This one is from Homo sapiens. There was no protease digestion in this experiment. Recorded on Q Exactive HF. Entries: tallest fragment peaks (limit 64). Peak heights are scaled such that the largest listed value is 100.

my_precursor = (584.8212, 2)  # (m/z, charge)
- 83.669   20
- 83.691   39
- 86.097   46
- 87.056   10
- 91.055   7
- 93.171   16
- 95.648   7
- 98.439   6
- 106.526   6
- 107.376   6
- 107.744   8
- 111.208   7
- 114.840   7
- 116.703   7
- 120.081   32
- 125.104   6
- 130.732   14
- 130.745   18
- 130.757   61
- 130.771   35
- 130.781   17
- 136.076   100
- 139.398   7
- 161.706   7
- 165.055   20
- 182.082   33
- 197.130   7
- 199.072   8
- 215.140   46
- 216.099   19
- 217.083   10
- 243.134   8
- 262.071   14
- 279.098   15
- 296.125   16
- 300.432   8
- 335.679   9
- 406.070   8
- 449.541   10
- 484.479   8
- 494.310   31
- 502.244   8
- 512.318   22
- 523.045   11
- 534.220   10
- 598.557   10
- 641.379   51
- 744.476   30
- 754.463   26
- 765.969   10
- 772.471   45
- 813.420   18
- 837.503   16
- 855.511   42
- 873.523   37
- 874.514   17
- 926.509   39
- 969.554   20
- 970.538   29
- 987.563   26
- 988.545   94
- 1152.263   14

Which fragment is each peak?
y1 = 182.082 | y2 = 296.125 | y6 = 813.420 | y7 = 926.509 | b2 = 243.134 | b4 = 512.318 | b6 = 772.471 | b7 = 873.523 | b8 = 987.563 | y2-NH3 = 279.098 | b4-H2O = 494.310 | b5-H2O = 641.379 | b6-H2O = 754.463 | b7-H2O = 855.511 | b8-H2O = 969.554 | b8-NH3 = 970.538 | a2 = 215.140 | a6 = 744.476 | internal TN = 216.099 | imm. L/I = 86.097 | imm. N = 87.056 | imm. F = 120.081 | imm. Y = 136.076

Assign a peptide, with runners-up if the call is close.
EIIRFLTNY
P(correct): 0.99

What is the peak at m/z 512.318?
The signal at m/z 512.318 corresponds to b4, namely the first 4 residues (EIIR), charge 1+.